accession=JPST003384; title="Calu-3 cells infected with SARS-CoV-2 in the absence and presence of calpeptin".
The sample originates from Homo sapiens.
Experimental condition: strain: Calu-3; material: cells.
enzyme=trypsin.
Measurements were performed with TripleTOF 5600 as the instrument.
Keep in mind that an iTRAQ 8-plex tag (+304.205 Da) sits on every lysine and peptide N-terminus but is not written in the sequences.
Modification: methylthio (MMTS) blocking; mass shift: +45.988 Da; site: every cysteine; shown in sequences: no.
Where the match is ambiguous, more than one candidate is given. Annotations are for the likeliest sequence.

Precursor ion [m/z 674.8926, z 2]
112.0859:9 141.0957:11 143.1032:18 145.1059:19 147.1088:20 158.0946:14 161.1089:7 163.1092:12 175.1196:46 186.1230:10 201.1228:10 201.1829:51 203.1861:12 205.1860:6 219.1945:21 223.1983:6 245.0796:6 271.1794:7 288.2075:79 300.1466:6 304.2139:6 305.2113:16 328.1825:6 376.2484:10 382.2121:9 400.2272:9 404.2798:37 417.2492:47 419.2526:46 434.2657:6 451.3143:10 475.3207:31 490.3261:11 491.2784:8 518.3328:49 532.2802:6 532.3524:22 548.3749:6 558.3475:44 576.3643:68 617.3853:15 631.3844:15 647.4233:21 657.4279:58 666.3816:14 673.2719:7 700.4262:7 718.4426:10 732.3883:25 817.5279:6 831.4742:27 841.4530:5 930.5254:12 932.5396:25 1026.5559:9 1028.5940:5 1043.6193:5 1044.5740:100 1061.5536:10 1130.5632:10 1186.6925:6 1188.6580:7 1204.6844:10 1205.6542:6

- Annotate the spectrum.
  - 112.0859: Imm-R-NH3
- 158.0946: y1-NH3
- 175.1196: y1
- 271.1794: y2-NH3
- 288.2075: y2
- 305.2113: cleaved tag
- 417.2492: y3
- 419.2526: b1
- 490.3261: a2
- 518.3328: b2
- 532.2802: y4
- 617.3853: b3
- 666.3816: prec-NH3++
- 700.4262: b4-H2O
- 718.4426: b4
- 732.3883: y6
- 930.5254: y8
- 932.5396: b6

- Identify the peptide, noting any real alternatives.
  - NVVTVDELR (99%)

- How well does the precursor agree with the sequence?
  Referenced to the computed m/z of 674.8905, the error is +3.1 ppm.

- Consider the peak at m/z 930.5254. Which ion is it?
  mz=930.5254; ion=y8; description=the last 8 residues (VVTVDELR), charge 1+

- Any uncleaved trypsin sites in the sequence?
  No site was missed.